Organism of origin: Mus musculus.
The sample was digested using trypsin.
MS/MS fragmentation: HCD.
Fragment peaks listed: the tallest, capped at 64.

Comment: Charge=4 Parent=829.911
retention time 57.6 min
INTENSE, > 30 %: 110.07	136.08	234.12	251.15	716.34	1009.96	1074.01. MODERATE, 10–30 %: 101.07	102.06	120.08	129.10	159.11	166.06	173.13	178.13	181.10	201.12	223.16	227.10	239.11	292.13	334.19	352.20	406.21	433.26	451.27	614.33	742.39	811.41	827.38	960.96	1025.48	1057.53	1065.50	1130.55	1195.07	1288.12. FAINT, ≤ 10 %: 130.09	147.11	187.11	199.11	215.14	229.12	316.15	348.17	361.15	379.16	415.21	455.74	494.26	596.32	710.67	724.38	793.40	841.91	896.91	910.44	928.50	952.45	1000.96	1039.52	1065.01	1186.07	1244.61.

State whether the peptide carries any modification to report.
Yes, this peptide carries carbamidomethylation on C21.

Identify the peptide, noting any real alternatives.
LHTVYQSVELPETHQMLRQTC(+57.02)RDFAEK (0.99)

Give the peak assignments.
| m/z | ion |
|---|---|
| 101.07 | immonium Q |
| 102.06 | immonium E |
| 110.07 | immonium H |
| 120.08 | immonium F |
| 129.10 | y1-H2O |
| 130.09 | y1-NH3 |
| 136.08 | immonium Y |
| 147.11 | y1 |
| 159.11 | internal SV-CO |
| 173.13 | internal TV-CO |
| 187.11 | internal SV |
| 199.11 | internal PE-CO |
| 201.12 | internal TV |
| 223.16 | a2 |
| 227.10 | internal PE |
| 229.12 | internal VE |
| 239.11 | internal HT |
| 251.15 | b2 |
| 292.13 | internal YQ |
| 316.15 | internal SVE |
| 334.19 | b3-H2O |
| 352.20 | b3 |
| 361.15 | internal YQS-H2O |
| 379.16 | internal YQS |
| 406.21 | b7-H2O²⁺ |
| 415.21 | b7²⁺ |
| 433.26 | b4-H2O |
| 451.27 | b4 |
| 455.74 | b8-H2O²⁺ |
| 494.26 | y4 |
| 596.32 | b5-H2O |
| 614.33 | b5 |
| 716.34 | y17³⁺ |
| 724.38 | b6-H2O |
| 742.39 | b6 |
| 811.41 | b7-H2O |
| 841.91 | y13²⁺ |
| 910.44 | y14²⁺ |
| 952.45 | y15-NH3²⁺ |
| 960.96 | y15²⁺ |
| 1025.48 | y16²⁺ |
| 1039.52 | b9-H2O |
| 1057.53 | b9 |
| 1065.01 | y17-H2O²⁺ |
| 1065.50 | y17-NH3²⁺ |
| 1074.01 | y17²⁺ |
| 1130.55 | y18²⁺ |
| 1186.07 | y19-H2O²⁺ |
| 1195.07 | y19²⁺ |
| 1244.61 | y20²⁺ |
| 1288.12 | y21²⁺ |

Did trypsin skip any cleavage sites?
After R18 and R22; 2 in total.

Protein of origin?
Short-chain specific acyl-CoA dehydrogenase, mitochondrial (Acads, Q07417), residues 25 to 51.

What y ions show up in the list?
y1, y4, y13, y14, y15, y16, y17, y18, y19, y20 and y21.

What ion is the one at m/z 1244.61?
m/z: 1244.61 | Ion: y20²⁺ | Description: the last 20 residues (VELPETHQMLRQTCRDFAEK), charge 2+